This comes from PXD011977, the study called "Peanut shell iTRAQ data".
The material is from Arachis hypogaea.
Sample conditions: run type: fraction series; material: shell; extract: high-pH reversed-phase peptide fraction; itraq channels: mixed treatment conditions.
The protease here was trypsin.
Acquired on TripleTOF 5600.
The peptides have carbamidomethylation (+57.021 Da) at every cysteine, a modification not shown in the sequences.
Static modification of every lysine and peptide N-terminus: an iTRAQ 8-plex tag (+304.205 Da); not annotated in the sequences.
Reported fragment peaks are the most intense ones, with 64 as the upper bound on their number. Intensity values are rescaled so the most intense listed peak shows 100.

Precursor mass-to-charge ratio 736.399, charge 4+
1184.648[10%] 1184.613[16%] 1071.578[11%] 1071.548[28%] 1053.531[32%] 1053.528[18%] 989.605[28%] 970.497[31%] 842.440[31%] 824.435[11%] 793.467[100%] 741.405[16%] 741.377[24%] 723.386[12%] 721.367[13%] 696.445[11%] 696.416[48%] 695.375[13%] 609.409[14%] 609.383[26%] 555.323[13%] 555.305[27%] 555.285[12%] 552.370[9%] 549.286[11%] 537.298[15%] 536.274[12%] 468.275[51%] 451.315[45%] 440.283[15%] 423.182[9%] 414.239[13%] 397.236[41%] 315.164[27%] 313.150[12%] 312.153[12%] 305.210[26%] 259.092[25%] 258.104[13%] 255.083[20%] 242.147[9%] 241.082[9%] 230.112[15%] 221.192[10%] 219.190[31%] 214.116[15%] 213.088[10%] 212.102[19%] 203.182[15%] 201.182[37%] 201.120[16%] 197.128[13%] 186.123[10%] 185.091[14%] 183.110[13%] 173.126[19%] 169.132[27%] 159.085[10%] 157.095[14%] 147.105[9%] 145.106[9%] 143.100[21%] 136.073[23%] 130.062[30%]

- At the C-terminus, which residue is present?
  Residue: lysine (K).

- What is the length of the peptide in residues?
  Peptide length = 21 residues.

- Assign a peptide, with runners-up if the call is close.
  YSWTQTLQEVTVNVPVPSGTK (0.99)

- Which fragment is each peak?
  y5 at 793.467, b1 at 468.275, y4 at 696.416, y1 at 451.315, y5^2 at 397.236, b6-H2O at 1053.531, b4 at 842.440, b5 at 970.497, b6 at 1071.548, y7 at 989.605, VP-CO internal at 169.132, b2 at 555.305, TVN internal at 315.164, y3 at 609.383, tag ion at 305.210, b3 at 741.377, immonium Y at 136.073, TQ-H2O internal at 212.102, b7 at 1184.613, VN internal at 214.116, a1 at 440.283, TQ internal at 230.112, b2-H2O at 537.298, PS-CO internal at 157.095, PS internal at 185.091, VP internal at 197.128, b3-H2O at 723.386, b4-H2O at 824.435, VN-CO internal at 186.123, y2 at 552.370, LQ internal at 242.147

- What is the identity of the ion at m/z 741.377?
  Identity of m/z 741.377: b3 - the first 3 residues (YSW), charge 1+.

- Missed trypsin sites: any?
  No site was missed.

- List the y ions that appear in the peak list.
  y1, y2, y3, y4, y5 and y7.